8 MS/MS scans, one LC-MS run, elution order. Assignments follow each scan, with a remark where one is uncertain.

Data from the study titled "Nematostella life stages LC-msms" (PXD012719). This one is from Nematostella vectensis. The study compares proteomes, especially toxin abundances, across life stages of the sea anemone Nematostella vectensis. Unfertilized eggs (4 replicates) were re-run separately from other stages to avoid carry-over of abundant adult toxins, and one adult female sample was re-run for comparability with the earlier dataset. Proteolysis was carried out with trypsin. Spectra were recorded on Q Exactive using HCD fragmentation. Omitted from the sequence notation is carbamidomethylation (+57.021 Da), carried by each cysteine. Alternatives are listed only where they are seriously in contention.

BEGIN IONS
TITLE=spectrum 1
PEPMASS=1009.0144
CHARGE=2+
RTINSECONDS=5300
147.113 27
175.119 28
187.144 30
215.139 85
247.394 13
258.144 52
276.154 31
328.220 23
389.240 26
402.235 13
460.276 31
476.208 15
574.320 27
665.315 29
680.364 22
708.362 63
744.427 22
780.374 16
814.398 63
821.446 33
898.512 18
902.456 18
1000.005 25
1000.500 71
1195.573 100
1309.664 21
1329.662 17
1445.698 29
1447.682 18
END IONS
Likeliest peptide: TLLENHICYQGLNALEK at M+1 (prob. 0.99)
Species: Nematostella vectensis
Peak identities: 147.113 is y1, 276.154 is y2, 389.240 is y3, 460.276 is y4, 574.320 is y5, 744.427 is y7, 1195.573 is y10, 1445.698 is y12, 780.374 is y13++, 215.139 is b2, 328.220 is b3, 708.362 is b6, 821.446 is b7, 665.315 is b11++, 814.398 is b14++, 258.144 is y2-H2O, 187.144 is a2, 1000.005 is prec-NH3++, 1000.500 is prec-NH3++ iso1

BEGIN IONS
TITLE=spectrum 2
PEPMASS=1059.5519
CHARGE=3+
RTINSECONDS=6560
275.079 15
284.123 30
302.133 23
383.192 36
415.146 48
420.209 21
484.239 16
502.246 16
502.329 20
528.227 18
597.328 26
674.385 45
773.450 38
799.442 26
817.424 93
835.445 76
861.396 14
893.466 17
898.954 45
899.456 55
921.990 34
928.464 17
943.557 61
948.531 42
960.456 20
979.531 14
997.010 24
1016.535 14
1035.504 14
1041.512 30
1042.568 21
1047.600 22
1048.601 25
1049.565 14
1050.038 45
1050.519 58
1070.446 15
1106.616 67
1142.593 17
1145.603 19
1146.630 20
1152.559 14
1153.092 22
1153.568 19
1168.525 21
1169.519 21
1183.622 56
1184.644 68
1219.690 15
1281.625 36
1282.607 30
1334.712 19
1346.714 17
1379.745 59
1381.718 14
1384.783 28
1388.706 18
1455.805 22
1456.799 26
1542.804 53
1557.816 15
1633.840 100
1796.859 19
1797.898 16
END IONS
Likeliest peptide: DVSVTIEKPVDPVYPSDDIYGIVGDNLKK at M+1 (prob. 0.90)
Species: Nematostella vectensis
Peak identities: 502.329 is y4, 674.385 is y6, 773.450 is y7, 943.557 is y9, 1106.616 is y10, 1219.690 is y11, 1334.712 is y12, 1633.840 is y15, 817.424 is y15++, 898.954 is y16++, 997.010 is y18++, 302.133 is b3, 502.246 is b5, 1183.622 is b11, 1379.745 is b13, 1542.804 is b14, 1035.504 is b19++, 284.123 is b3-H2O, 383.192 is b4-H2O, 484.239 is b5-H2O, 597.328 is b6-H2O, 415.146 is int(PSDD), 528.227 is int(PSDDI), 899.456 is y16++ iso1

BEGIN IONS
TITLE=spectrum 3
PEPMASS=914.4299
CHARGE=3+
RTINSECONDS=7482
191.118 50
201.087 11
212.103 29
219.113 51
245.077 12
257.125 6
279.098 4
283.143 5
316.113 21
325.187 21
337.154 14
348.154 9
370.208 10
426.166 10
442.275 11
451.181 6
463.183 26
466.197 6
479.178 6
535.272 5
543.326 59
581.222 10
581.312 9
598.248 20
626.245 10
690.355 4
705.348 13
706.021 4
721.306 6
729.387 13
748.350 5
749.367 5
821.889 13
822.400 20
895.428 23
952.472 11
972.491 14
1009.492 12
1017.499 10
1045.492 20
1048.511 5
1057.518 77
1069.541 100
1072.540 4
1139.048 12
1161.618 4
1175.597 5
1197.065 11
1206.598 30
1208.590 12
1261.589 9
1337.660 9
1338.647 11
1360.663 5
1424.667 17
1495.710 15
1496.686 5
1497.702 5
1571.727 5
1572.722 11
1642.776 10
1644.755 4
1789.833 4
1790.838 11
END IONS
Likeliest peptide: FAEDYPNIFFASMHPGWADTPAVR at M+2 (prob. 0.99)
Species: Nematostella vectensis
Peak identities: 442.275 is y4, 543.326 is y5, 729.387 is y7, 972.491 is y9, 1069.541 is y10, 535.272 is y10++, 1206.598 is y11, 1424.667 is y13, 1495.710 is y14, 748.350 is y14++, 1642.776 is y15, 821.889 is y15++, 1789.833 is y16, 895.428 is y16++, 1057.518 is y19++, 1139.048 is y20++, 219.113 is b2, 348.154 is b3, 463.183 is b4, 626.245 is b5, 1048.511 is y19-H2O++, 191.118 is a2, 598.248 is a5, 201.087 is int(AE), 212.103 is int(PN), 245.077 is int(ED), 279.098 is int(DY), 316.113 is int(AED), 325.187 is int(PNI), 479.178 is int(AEDY), 1790.838 is y16 iso1

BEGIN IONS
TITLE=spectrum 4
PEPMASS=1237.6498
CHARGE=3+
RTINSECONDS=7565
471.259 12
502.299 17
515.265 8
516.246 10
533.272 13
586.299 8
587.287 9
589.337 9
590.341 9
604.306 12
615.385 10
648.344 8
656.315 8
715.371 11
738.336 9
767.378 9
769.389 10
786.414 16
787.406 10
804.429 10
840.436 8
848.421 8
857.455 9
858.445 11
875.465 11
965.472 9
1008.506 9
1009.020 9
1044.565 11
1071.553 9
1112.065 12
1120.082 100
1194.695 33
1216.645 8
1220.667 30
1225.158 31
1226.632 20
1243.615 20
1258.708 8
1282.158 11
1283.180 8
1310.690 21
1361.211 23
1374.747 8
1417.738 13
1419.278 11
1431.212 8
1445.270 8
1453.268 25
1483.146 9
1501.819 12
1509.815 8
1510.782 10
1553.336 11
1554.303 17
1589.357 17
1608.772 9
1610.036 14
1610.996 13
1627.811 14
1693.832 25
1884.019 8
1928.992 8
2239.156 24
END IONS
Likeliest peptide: SFANLASIALTGNPIPGNSPVADKDLTSENVINQIK at M+2 (prob. 0.90)
Species: Nematostella vectensis
Peak identities: 502.299 is y4, 615.385 is y5, 1044.565 is y9, 1258.708 is y11, 1501.819 is y13, 1884.019 is y17, 1071.553 is y20++, 2239.156 is y21, 1120.082 is y21++, 1225.158 is y23++, 1282.158 is y24++, 1310.690 is y25++, 1361.211 is y26++, 1417.738 is y27++, 1453.268 is y28++, 1509.815 is y29++, 1553.336 is y30++, 533.272 is b5, 604.306 is b6, 804.429 is b8, 875.465 is b9, 1216.645 is y23-NH3++, 515.265 is b5-H2O, 516.246 is b5-NH3, 586.299 is b6-H2O, 587.287 is b6-NH3, 786.414 is b8-H2O, 787.406 is b8-NH3, 857.455 is b9-H2O, 858.445 is b9-NH3, 1243.615 is b13-NH3

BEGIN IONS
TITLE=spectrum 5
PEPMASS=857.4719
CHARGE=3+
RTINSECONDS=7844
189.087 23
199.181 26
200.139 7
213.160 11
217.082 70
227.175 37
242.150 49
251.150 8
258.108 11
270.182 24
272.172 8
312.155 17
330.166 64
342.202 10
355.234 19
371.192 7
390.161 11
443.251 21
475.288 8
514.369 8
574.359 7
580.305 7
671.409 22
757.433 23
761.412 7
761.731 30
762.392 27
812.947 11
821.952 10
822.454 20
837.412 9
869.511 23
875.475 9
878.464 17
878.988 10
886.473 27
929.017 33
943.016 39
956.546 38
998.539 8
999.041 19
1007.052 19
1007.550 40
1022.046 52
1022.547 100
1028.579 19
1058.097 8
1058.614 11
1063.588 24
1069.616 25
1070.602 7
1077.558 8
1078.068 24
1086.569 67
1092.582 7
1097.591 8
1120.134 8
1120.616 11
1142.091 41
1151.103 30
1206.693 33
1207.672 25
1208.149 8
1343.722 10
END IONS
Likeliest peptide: SELLLQIEELNEVKEQVVQLSK at M+2 (prob. 0.85); alternatively SELLLQ[Deamidated]IEELNEVKEQVVQLSK at M+1 (prob. 0.05)
The 1 Da shift has two readings: isotope or deamidation.
Species: Nematostella vectensis
Peak identities, taking the likeliest candidate: 475.288 is y4, 574.359 is y5, 1058.614 is y9, 757.433 is y13++, 821.952 is y14++, 886.473 is y15++, 943.016 is y16++, 1007.052 is y17++, 1063.588 is y18++, 1120.134 is y19++, 217.082 is b2, 330.166 is b3, 443.251 is b4, 812.947 is y14-H2O++, 998.539 is y17-NH3++, 312.155 is b3-H2O, 875.475 is b15-H2O++, 189.087 is a2, 355.234 is int(LLQ), 371.192 is int(QIE), 822.454 is y14++ iso1, 999.041 is y17-NH3++ iso1, 1007.550 is y17++ iso1

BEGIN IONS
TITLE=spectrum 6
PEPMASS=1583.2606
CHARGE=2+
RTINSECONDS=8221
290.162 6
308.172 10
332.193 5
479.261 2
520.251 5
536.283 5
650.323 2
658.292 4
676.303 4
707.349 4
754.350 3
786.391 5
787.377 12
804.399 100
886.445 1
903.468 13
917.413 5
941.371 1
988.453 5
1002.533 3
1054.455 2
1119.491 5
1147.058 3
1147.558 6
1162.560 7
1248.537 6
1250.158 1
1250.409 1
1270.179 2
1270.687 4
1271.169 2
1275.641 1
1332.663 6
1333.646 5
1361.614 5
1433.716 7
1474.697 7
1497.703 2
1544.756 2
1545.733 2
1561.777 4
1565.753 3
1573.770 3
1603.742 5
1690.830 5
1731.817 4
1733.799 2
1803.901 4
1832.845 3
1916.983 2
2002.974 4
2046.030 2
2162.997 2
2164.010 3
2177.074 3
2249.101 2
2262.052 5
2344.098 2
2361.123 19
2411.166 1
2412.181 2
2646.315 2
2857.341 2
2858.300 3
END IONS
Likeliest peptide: GLHPDSFYAMELLEQTGLCVVPGNGFGQK at M+1 (prob. 0.99)
Species: Nematostella vectensis
Peak identities: 332.193 is y3, 479.261 is y4, 536.283 is y5, 650.323 is y6, 707.349 is y7, 804.399 is y8, 903.468 is y9, 1002.533 is y10, 1162.560 is y11, 1275.641 is y12, 1332.663 is y13, 1433.716 is y14, 1561.777 is y15, 1690.830 is y16, 1803.901 is y17, 1916.983 is y18, 2046.030 is y19, 2177.074 is y20, 2411.166 is y22, 2857.341 is y26, 1497.703 is y27++, 308.172 is b3, 520.251 is b5, 754.350 is b7, 917.413 is b8, 988.453 is b9, 1119.491 is b10, 1248.537 is b11, 1361.614 is b12, 1474.697 is b13, 1603.742 is b14, 1731.817 is b15, 1832.845 is b16, 2002.974 is b18, 2162.997 is b19, 2262.052 is b20, 2361.123 is b21, 787.377 is y8-NH3, 886.445 is y9-NH3, 1544.756 is y15-NH3, 1545.733 is y28-NH3++, 290.162 is b3-H2O, 2344.098 is b21-NH3, 1573.770 is prec-H2O++, 2164.010 is b19 iso1, 2412.181 is y22 iso1

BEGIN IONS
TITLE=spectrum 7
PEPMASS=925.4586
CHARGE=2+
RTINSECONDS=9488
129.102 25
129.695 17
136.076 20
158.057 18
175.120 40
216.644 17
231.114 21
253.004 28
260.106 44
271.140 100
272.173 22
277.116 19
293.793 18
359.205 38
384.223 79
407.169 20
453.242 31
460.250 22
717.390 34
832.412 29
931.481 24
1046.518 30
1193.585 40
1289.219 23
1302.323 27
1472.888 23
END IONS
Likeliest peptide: [Carbamyl]-NILCLFDVDGTVTPSR (prob. 0.90)
Species: Nematostella vectensis
Peak identities: 175.120 is y1, 359.205 is y3, 460.250 is y4, 717.390 is y7, 832.412 is y8, 931.481 is y9, 1046.518 is y10, 1193.585 is y11, 158.057 is b1, 271.140 is b2, 384.223 is b3

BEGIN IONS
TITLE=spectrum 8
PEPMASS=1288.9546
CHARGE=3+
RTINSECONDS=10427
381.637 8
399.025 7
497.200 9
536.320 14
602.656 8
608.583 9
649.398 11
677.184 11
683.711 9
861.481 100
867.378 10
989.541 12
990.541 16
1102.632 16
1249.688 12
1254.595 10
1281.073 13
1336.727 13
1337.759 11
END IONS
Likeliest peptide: MSAGEEQVENQSQFVSMLQAFGQSFLQPDITIFR at M+2 (prob. 0.55)
Peak identities: 536.320 is y4, 649.398 is y5, 861.481 is y7, 989.541 is y8, 1102.632 is y9, 1249.688 is y10, 1336.727 is y11, 990.541 is y8 iso1